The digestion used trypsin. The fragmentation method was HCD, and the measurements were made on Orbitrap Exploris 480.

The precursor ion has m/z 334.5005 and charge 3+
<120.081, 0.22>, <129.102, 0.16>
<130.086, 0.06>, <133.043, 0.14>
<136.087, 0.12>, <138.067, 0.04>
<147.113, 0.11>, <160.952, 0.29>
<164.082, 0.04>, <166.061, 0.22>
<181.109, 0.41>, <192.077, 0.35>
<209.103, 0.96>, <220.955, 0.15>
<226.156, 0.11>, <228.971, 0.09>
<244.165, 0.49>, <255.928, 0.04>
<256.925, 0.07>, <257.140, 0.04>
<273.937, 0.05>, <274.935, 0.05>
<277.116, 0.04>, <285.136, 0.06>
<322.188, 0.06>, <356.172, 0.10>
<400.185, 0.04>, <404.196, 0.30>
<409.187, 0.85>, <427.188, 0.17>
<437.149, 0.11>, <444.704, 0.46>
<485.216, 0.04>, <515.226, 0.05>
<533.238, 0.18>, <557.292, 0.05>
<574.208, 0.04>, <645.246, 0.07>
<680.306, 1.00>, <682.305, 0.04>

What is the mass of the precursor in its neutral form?
Neutral mass: 1000.480 Da; formula: (m/z − 1.00728) × 3.

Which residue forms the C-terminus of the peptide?
Lysine, symbol K.

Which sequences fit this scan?
LAHFEC(cam)PK
Probability correct: 99%

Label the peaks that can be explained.
680.306 [y5] | 209.103 [internal-AH] | 409.187 [y6^2] | 244.165 [y2] | 444.704 [y7^2] | 181.109 [internal-AH-CO] | 404.196 [y3] | 120.081 [imm. F] | 533.238 [y4] | 129.102 [y1-H2O] | 133.043 [imm. C(cam)] | 147.113 [y1] | 226.156 [y2-H2O] | 437.149 [internal-FEC(cam)] | 356.172 [internal-AHF] | 285.136 [internal-HF] | 130.086 [y1-NH3] | 322.188 [b3] | 515.226 [y4-H2O] | 485.216 [internal-AHFE] | 400.185 [y6-H2O^2] | 257.140 [internal-HF-CO] | 574.208 [internal-HFEC(cam)] | 277.116 [internal-FE]

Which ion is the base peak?
The ion y5 accounts for m/z 680.306: the last 5 residues (FECPK), charge 1+.

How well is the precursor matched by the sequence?
By calculation the m/z is 334.5006, which means an error of -0.4 ppm.